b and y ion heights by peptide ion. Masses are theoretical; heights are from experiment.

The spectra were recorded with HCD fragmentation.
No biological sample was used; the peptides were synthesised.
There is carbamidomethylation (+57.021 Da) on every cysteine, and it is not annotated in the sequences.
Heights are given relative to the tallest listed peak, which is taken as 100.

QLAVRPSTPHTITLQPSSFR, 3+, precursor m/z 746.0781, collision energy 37
175.119 34 y1
242.150 20 b2
297.156 9 y5(2+)
313.187 11 b3
409.219 12 y3
475.775 5 b9(2+)
496.251 5 y4
544.304 36 b10(2+)
568.357 9 b5
593.304 91 y5
594.828 23 b11(2+)
721.363 36 y6
834.447 45 y7
853.489 61 b8
935.495 100 y8
962.524 9 y17(2+)
998.042 7 y18(2+)
1048.579 46 y9
1087.601 12 b10
1149.626 45 y10
1286.685 11 y11

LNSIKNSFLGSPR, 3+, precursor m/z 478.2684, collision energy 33
175.119 7 y1
228.134 16 b2
265.158 2 y5(2+)
272.172 10 y2
315.166 9 b3
359.204 8 y3
416.225 100 y4
428.250 1 b4
503.277 15 y9(2+)
529.309 61 y5
559.819 2 y10(2+)
603.336 9 y11(2+)
660.357 16 y12(2+)
670.388 2 b6
676.378 8 y6
757.420 8 b7
763.410 14 y7
877.453 22 y8
904.489 5 b8
1005.548 10 y9

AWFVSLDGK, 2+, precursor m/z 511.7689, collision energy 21
204.134 2 y2
258.124 71 b2
319.161 2 y3
383.211 3 y7(2+)
405.192 14 b3
432.245 2 y4
476.250 7 y8(2+)
504.261 4 b4
519.277 17 y5
618.346 26 y6
765.414 100 y7

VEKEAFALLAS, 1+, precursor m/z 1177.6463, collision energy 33
229.118 17 b2
357.213 25 b3
486.256 56 b4
557.293 80 b5
704.361 59 b6
775.398 78 b7
888.483 100 b8
949.535 9 y9
1001.567 47 b9
1072.604 24 b10

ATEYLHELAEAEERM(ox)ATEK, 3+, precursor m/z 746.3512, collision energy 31
147.113 32 y1
173.092 26 b2
276.155 9 y2
302.135 37 b3
376.192 5 y6(2+)
377.203 8 y3
440.713 16 y7(2+)
448.240 3 y4
465.198 24 b4
479.237 2 b8(2+)
540.753 15 y9(2+)
578.282 6 b5
579.277 4 b10(2+)
595.276 2 y5
605.274 7 y10(2+)
640.793 8 y11(2+)
697.335 25 y12(2+)
715.341 13 b6
751.377 6 y6
761.856 38 y13(2+)
821.889 11 b14(2+)
830.386 100 y14(2+)
844.384 14 b7
880.419 5 y7
886.928 39 y15(2+)
895.407 5 b15(2+)
930.925 3 b16(2+)
957.468 8 b8
968.459 26 y16(2+)
981.449 5 b17(2+)
1009.462 3 y8
1028.505 8 b9
1032.981 20 y17(2+)
1045.970 8 b18(2+)
1080.499 7 y9
1083.505 4 y18(2+)
1157.547 7 b10
1209.542 5 y10
1228.584 3 b11
1280.579 7 y11
1357.627 5 b12
1393.663 6 y12
1522.705 3 y13

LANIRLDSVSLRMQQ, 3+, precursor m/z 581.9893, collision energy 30
147.076 27 y1
185.128 20 b2
299.171 5 b3
381.700 3 y6(2+)
398.737 3 b7(2+)
442.253 3 b8(2+)
535.304 2 b10(2+)
562.277 13 y4
568.357 3 b5
666.856 7 y11(2+)
669.896 9 b12(2+)
675.361 14 y5
723.398 11 y12(2+)
735.417 7 b13(2+)
762.393 57 y6
780.420 100 y13(2+)
796.468 8 b7
799.446 27 b14(2+)
815.938 61 y14(2+)
861.461 3 y7
883.500 24 b8
948.493 6 y8
982.568 7 b9
1063.520 2 y9
1069.600 3 b10
1176.604 2 y10